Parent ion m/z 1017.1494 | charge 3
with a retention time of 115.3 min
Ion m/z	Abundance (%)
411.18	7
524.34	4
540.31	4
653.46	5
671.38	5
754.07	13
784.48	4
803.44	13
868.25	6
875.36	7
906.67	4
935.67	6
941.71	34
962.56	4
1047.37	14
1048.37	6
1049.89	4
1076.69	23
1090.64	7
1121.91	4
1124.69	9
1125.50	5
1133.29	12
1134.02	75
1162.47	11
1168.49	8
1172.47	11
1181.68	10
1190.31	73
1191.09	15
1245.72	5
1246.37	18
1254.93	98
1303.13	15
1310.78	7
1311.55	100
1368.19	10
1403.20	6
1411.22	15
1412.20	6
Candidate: DISILELNNGVFEVRSTN(deam)GDTHLGGEDF (prob. 95%)
Modifications: deamidation on N18 | Formula: C131H201N35O49 | Monoisotopic mass: 3048.4312 Da | Intensity explained: 69% | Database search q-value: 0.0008 | Protein match: Iron-sulfur cluster biogenesis chaperone, mitochondrial (ssc1, P22774) | Position in protein: 248-275 | Observed mass: 3048.426 Da
Fragment ions: 411.18 [b4-H2O], 653.46 [b6-H2O], 671.38 [b6], 754.07 [y14++], 784.48 [b7], 803.44 [y15++], 875.36 [y8], 941.71 [y17++], 1047.37 [y10], 1048.37 [y10 isotope], 1076.69 [y20++], 1124.69 [y21-H2O++], 1133.29 [y21++], 1162.47 [y11], 1168.49 [b11], 1190.31 [y22++], 1246.37 [y12-NH3], 1254.93 [y23++ or b23-H2O++], 1311.55 [y24++], 1411.22 [y26++]

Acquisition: The sample was taken from Schizosaccharomyces pombe OY26. Sample details: strain: oy26; material: whole cell lysate; extract: in-gel digest with AspN. The proteins had been digested by Asp-N. Fragmentation by CID; spectra measured on LTQ Orbitrap Elite. Expect fragment mass errors of up to 0.5 m/z.